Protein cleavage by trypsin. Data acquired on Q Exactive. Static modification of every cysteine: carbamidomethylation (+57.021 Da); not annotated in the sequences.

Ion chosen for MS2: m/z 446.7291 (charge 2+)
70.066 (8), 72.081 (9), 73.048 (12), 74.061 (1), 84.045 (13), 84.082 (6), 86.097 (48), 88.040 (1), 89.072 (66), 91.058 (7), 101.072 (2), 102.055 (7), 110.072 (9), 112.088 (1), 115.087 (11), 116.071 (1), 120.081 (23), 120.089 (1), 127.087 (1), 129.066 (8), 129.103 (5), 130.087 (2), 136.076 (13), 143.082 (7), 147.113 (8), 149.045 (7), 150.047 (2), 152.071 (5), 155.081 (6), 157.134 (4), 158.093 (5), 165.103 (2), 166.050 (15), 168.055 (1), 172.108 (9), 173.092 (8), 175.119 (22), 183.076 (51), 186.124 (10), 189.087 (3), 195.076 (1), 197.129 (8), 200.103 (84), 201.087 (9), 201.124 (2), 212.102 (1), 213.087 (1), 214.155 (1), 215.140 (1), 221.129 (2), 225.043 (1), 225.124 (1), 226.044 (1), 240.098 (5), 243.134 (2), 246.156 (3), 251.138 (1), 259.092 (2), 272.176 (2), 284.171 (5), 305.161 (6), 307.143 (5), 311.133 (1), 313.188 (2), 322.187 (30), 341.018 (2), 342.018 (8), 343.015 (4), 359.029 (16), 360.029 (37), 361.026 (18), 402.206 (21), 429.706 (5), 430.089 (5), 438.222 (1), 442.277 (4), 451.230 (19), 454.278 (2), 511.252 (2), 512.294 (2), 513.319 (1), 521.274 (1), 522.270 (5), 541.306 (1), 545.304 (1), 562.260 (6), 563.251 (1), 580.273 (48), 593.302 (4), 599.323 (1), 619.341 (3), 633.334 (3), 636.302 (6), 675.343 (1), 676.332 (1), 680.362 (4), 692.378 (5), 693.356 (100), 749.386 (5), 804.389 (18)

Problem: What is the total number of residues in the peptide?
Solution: Peptide length = 7 residues.

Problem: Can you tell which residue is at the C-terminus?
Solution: Arginine (R).

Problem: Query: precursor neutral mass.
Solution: The m/z less the proton mass (1.00728), all multiplied by 2, is 891.444 Da.

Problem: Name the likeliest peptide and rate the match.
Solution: AQIEEFR (confidence 0.99)

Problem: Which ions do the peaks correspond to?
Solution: immonium E-18 = 84.045; immonium L/I = 86.097; immonium Q = 101.072; immonium E = 102.055; immonium R-17 = 112.088; immonium F = 120.081; y1-17 = 158.093; a2 = 172.108; y1 = 175.119; b2-17 = 183.076; b2 = 200.103; int IE-28 = 215.140; int IE-18 = 225.124; int IE = 243.134; int EE = 259.092; y2-17 = 305.161; b3 = 313.188; y2 = 322.187; y6-18^2 = 402.206; y3 = 451.230; y4-18 = 562.260; y4-17 = 563.251; y4 = 580.273; y5-18 = 675.343; y5-17 = 676.332; y5 = 693.356; y6-17 = 804.389

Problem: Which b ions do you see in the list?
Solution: b2 and b3.